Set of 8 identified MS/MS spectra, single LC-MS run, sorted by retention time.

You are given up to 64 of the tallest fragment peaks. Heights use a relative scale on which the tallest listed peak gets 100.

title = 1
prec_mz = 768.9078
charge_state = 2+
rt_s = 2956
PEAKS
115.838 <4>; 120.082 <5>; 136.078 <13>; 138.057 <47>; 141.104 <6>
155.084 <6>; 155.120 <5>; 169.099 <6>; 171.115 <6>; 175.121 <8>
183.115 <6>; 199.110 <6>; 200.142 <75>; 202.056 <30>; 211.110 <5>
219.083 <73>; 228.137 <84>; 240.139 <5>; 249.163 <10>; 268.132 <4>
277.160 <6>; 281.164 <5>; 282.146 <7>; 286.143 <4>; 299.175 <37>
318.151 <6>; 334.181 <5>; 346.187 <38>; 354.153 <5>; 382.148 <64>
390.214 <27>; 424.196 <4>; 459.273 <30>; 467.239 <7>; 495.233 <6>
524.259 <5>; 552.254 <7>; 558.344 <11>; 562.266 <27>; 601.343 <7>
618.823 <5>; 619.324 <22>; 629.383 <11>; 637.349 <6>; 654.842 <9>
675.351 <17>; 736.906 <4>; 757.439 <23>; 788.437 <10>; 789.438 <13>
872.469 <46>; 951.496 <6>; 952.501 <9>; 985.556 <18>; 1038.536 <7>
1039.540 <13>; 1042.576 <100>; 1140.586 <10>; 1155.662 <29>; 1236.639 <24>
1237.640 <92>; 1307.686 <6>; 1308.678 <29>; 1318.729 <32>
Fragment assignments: 175.121 -> y1 +R, 346.187 -> y3 +GN, 459.273 -> y4 +I, 558.344 -> y5 +V, 629.383 -> y6 +A, 757.439 -> y7 +Q, 872.469 -> y8 +D, 985.556 -> y9 +I, 1042.576 -> y10 +G, 1155.662 -> y11 +L, 1318.729 -> y12 +Y, 219.083 -> b2 +AM[Oxidation], 382.148 -> b3 +Y, 495.233 -> b4 +L, 552.254 -> b5 +G, 155.084 -> b2-CH4SO, 318.151 -> b3-CH4SO, 601.343 -> b6-CH4SO, 354.153 -> a3, 467.239 -> a4, 524.259 -> a5, 736.906 -> p-CH4SO++, 171.115 -> LG internal, 249.163 -> YL-CO internal, 277.160 -> YL internal, 286.143 -> GID internal, 299.175 -> QAV internal, 334.181 -> YLG internal, 424.196 -> M[Oxidation]YL internal, 136.078 -> imm(Y)
Candidates:
* AM[Oxidation]YLGIDQAVIGNR - 99%

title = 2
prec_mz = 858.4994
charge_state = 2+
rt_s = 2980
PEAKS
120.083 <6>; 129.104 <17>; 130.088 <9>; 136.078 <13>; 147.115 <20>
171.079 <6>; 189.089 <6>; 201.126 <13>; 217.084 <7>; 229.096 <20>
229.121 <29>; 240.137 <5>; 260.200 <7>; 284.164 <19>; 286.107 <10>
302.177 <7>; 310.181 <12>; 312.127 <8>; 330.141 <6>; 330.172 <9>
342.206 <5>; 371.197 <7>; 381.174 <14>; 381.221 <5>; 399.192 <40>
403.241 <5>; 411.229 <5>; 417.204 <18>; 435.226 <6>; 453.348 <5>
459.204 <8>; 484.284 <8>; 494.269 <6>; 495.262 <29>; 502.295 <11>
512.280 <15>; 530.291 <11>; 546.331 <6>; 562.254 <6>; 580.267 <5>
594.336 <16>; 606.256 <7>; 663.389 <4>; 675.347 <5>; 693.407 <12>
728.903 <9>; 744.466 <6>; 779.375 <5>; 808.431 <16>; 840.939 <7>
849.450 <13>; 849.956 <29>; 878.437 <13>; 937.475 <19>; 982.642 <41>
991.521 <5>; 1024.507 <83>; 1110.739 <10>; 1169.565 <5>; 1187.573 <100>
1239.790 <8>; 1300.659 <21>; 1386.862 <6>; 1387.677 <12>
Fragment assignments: 147.115 -> y1 +K, 260.200 -> y2 +I, 546.331 -> y5 +TNA, 982.642 -> y9, 1110.739 -> y10 +K, 1239.790 -> y11 +E, 1386.862 -> y12 +F, 229.096 -> b2 +NN, 330.141 -> b3 +T, 606.256 -> b5 +FE, 728.903 -> b13++, 129.104 -> y1-H2O, 130.088 -> y1-NH3, 459.204 -> b4-H2O, 120.083 -> imm(F)
Candidates:
* NNTFEKPILLTNAIK - 99%
Further peaks fit a co-eluting peptide: LDTSLYSEDVVNAYK [z=2] - 229.121 -> b2, 310.181 -> y2, 330.172 -> b3, 381.221 -> y3, 417.204 -> b4, 495.262 -> y4, 530.291 -> b5, 594.336 -> y5, 808.431 -> y7, 937.475 -> y8, 1024.507 -> y9, 1187.573 -> y10, 1300.659 -> y11

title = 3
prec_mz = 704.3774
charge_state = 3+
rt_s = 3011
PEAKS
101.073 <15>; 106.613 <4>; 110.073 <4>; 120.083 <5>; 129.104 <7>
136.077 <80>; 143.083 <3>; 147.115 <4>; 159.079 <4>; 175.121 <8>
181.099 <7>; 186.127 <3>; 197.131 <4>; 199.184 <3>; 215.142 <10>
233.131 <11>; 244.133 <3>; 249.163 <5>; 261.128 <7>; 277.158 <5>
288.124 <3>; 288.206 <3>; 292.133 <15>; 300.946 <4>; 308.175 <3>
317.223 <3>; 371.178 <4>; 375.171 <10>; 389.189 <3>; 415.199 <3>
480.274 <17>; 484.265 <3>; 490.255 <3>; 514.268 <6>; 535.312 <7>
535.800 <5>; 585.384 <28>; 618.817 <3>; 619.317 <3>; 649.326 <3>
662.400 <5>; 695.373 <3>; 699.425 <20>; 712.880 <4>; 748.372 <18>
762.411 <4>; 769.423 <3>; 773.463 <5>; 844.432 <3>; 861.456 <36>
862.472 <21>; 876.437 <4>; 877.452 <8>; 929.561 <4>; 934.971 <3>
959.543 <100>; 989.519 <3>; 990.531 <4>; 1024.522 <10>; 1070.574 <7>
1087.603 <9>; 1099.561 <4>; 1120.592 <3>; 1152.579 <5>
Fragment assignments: 175.121 -> y1 +R, 288.206 -> y2 +L, 585.384 -> y5 +PSI, 699.425 -> y6 +N, 959.543 -> y8 +PY, 480.274 -> y8++, 1087.603 -> y9 +Q, 415.199 -> b4, 514.268 -> b5 +V, 748.372 -> b7 +AY, 861.456 -> b8 +L, 1024.522 -> b9 +Y, 1152.579 -> b10 +Q, 1070.574 -> y9-NH3, 844.432 -> b8-NH3, 233.131 -> PY-CO internal, 244.133 -> DK internal, 249.163 -> YL-CO internal, 261.128 -> PY internal, 277.158 -> YL internal, 292.133 -> YQ internal, 375.171 -> PYN internal, 389.189 -> YQP internal, 101.073 -> imm(Q), 136.077 -> imm(Y)
Candidates:
* GNDKVAYLYQPYNPSILR - 99%

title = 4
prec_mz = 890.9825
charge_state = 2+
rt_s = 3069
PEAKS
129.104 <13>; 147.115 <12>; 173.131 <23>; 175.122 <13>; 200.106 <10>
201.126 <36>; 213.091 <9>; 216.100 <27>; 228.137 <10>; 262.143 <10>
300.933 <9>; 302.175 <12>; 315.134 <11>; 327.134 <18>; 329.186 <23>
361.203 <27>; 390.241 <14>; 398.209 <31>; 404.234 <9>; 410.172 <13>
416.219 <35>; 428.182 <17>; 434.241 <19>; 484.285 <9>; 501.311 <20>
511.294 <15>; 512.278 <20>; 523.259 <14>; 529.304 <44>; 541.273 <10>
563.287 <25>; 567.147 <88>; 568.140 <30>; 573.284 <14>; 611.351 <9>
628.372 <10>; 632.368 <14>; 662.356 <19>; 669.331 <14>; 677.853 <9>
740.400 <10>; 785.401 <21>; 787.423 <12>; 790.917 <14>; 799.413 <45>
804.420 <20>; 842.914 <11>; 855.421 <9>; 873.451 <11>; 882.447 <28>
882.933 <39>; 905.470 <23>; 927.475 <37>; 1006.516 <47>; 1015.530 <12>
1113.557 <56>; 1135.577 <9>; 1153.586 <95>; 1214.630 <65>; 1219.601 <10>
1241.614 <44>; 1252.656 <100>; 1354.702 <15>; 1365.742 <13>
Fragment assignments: 147.115 -> y1 +K, 262.143 -> y2 +D, 390.241 -> y3 +K, 632.368 -> y5 +LE, 804.420 -> y7 +GD, 905.470 -> y8 +T, 1006.516 -> y9 +T, 1153.586 -> y10 +F, 1252.656 -> y11 +V, 1365.742 -> y12 +I, 740.400 -> y13++ +N, 790.917 -> y14++ +T, 201.126 -> b2 +SL, 302.175 -> b3 +T, 416.219 -> b4 +N, 529.304 -> b5 +I, 628.372 -> b6 +V, 129.104 -> y1-H2O, 1135.577 -> y10-H2O, 398.209 -> b4-H2O, 511.294 -> b5-H2O, 512.278 -> b5-NH3, 611.351 -> b6-NH3, 173.131 -> a2, 501.311 -> a5, 216.100 -> TN internal, 228.137 -> NI internal, 329.186 -> LTN internal
Candidates:
* SLTNIVFTTGDLEKDK - 99%

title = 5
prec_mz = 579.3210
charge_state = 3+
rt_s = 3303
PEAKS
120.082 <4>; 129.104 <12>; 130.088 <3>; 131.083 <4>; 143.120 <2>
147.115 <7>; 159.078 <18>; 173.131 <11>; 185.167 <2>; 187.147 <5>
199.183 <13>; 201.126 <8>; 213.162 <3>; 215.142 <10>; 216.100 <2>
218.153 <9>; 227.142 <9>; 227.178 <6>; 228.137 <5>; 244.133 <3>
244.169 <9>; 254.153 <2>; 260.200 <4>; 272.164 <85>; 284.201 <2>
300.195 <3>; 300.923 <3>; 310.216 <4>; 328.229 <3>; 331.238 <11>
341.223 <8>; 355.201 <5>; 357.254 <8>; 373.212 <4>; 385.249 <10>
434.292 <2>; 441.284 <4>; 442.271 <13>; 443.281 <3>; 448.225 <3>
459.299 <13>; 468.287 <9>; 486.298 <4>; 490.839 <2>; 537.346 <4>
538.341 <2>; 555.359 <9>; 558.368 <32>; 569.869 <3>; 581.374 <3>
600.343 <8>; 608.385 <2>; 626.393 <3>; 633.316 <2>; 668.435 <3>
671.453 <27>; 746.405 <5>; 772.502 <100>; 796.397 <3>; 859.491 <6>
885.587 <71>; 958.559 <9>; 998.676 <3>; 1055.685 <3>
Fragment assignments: 147.115 -> y1 +K, 260.200 -> y2 +L, 600.343 -> y5 +PNE, 796.397 -> b6, 129.104 -> y1-H2O, 130.088 -> y1-NH3, 120.082 -> imm(F)
Candidates:
* KYIDEFINIPNELK - 90%

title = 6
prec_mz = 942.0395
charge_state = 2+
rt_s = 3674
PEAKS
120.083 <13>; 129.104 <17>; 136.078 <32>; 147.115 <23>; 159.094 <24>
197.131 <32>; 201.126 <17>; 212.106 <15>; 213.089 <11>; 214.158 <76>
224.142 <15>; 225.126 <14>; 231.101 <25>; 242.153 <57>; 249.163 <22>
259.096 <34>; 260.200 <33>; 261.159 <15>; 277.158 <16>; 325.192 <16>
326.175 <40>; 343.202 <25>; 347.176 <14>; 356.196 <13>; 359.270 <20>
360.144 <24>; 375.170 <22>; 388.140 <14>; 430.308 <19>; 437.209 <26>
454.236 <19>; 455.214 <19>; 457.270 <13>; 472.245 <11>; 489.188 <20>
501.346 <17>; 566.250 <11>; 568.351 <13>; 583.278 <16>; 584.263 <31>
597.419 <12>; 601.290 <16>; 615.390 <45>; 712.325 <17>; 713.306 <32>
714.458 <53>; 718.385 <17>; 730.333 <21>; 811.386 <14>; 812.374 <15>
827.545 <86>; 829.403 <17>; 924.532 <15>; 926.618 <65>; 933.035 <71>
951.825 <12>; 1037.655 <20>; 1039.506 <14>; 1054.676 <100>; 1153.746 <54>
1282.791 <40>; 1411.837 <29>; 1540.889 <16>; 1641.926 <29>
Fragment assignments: 147.115 -> y1 +K, 260.200 -> y2 +L, 359.270 -> y3 +V, 430.308 -> y4 +A, 501.346 -> y5 +A, 615.390 -> y6 +N, 714.458 -> y7 +V, 827.545 -> y8 +I, 926.618 -> y9 +V, 1054.676 -> y10 +Q, 1153.746 -> y11 +V, 1282.791 -> y12 +E, 1411.837 -> y13 +E, 1540.889 -> y14 +E, 1641.926 -> y15 +T, 242.153 -> b2 +QL, 343.202 -> b3 +T, 472.245 -> b4 +E, 601.290 -> b5 +E, 730.333 -> b6 +E, 829.403 -> b7 +V, 129.104 -> y1-H2O, 1037.655 -> y10-NH3, 224.142 -> b2-H2O, 225.126 -> b2-NH3, 325.192 -> b3-H2O, 326.175 -> b3-NH3, 454.236 -> b4-H2O, 455.214 -> b4-NH3, 583.278 -> b5-H2O, 584.263 -> b5-NH3, 712.325 -> b6-H2O, 713.306 -> b6-NH3, 811.386 -> b7-H2O, 812.374 -> b7-NH3, 1039.506 -> b9-NH3, 214.158 -> a2, 933.035 -> p-H2O++, 213.089 -> TE-H2O internal, 231.101 -> TE internal, 259.096 -> EE internal, 356.196 -> VNAA internal, 360.144 -> TEE internal, 388.140 -> EEE internal, 489.188 -> TEEE internal
Candidates:
* QLTEEEVQVIVNAAVLK - 99%
Protein match: GatB/YqeY domain-containing protein (C122C_0576, A0A9Q3SWI0)

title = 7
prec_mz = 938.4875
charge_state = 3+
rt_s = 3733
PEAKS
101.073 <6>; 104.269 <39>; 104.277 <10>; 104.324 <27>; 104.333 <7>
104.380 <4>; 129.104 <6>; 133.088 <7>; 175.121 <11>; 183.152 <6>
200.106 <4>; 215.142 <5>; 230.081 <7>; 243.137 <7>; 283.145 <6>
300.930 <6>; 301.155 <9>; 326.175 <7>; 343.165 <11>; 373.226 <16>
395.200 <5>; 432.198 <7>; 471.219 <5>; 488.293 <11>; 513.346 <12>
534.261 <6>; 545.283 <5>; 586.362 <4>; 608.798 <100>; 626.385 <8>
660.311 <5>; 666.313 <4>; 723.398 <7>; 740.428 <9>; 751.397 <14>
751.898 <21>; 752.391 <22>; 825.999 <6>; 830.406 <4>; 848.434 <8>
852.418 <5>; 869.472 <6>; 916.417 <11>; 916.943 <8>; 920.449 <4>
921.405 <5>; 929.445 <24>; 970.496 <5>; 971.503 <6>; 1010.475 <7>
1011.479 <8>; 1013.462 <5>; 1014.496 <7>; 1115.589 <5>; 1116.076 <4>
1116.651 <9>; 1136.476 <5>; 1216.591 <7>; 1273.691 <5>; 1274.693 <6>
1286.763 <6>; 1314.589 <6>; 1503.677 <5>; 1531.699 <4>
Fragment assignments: 175.121 -> y1 +R, 848.434 -> y7, 1531.699 -> y12, 830.406 -> y13++ +K, 230.081 -> b2 +ND, 343.165 -> b3 +L, 471.219 -> b4 +Q, 101.073 -> imm(Q)
Candidates:
* NDLQIMINVLKPEYFM[Oxidation]PVQGEYR - 90%

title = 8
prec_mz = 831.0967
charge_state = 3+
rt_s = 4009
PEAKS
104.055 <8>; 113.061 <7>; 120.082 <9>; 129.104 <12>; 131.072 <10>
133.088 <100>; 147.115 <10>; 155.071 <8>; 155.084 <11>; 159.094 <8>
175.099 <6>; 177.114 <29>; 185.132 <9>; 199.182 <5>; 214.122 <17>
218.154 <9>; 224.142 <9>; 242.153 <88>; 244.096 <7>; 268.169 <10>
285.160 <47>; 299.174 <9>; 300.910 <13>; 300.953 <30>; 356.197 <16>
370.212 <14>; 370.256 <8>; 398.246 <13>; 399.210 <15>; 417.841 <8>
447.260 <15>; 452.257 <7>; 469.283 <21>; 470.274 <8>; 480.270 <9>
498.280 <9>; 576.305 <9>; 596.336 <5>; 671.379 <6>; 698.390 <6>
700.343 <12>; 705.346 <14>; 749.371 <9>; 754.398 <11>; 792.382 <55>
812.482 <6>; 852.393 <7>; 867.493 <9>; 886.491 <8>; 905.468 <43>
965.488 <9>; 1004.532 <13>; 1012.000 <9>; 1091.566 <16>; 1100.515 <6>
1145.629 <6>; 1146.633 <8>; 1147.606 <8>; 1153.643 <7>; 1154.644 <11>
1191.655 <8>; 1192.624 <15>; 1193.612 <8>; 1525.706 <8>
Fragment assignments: 147.115 -> y1 +K, 218.154 -> y2 +A, 447.260 -> y4 +TQ, 576.305 -> y5 +E, 705.346 -> y6 +E, 792.382 -> y7 +S, 905.468 -> y8 +L, 1004.532 -> y9 +V, 1091.566 -> y10 +S, 1192.624 -> y11 +T, 1525.706 -> y14 +SDM, 1012.000 -> y19++, 214.122 -> b2 +VN, 285.160 -> b3 +A, 398.246 -> b4 +I, 469.283 -> b5 +A, 754.398 -> b8 +PGM, 867.493 -> b9 +I, 129.104 -> y1-H2O, 452.257 -> b5-NH3, 299.174 -> NAI internal, 370.212 -> NAIA internal, 399.210 -> PGMI internal, 498.280 -> PGMIV internal, 104.055 -> imm(M)
Candidates:
* VNAIAPGMIVSDMTSVLSEETQAK - 99%

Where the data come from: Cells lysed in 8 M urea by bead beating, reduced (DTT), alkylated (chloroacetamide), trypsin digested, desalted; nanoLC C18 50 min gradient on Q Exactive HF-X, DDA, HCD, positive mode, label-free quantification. Sample conditions: material: bacterial cells; medium: meat simulation medium; time: exponential growth phase. The digest was prepared with trypsin. Instrument: Q Exactive HF-X; fragmentation: HCD.